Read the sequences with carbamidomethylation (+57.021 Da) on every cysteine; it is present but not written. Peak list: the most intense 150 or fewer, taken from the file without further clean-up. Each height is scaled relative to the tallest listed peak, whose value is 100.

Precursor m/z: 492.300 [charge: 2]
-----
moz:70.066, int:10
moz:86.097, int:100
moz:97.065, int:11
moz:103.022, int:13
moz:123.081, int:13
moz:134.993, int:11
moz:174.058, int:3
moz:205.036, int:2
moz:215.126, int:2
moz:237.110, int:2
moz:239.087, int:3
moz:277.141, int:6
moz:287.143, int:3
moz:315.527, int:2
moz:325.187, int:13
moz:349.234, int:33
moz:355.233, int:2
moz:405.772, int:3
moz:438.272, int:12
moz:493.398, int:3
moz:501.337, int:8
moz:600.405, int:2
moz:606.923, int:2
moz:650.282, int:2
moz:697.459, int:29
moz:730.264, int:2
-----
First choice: [Acetyl]-MLPVQILK
Estimated confidence: near certain, 99%
Chemical formula: C46H82N10O11S
Theoretical neutral mass: 982.5885 Da
Matched intensity: 74%
Assigned peaks: 70.066 -> imm P, 86.097 -> imm L/I, 174.058 -> b1, 287.143 -> b2, 325.187 -> int. PVQ, 349.234 -> y6++, 355.233 -> int. QIL, 405.772 -> y7++, 438.272 -> int. LPVQ, 501.337 -> y4, 600.405 -> y5, 697.459 -> y6

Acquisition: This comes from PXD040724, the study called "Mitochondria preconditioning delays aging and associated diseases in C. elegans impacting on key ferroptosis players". Sample: Caenorhabditis elegans. Recorded for this sample: material: whole worms; extract: tryptic digest of worm lysate. Proteolysis was carried out with trypsin. The experiment used Q Exactive as its mass spectrometer.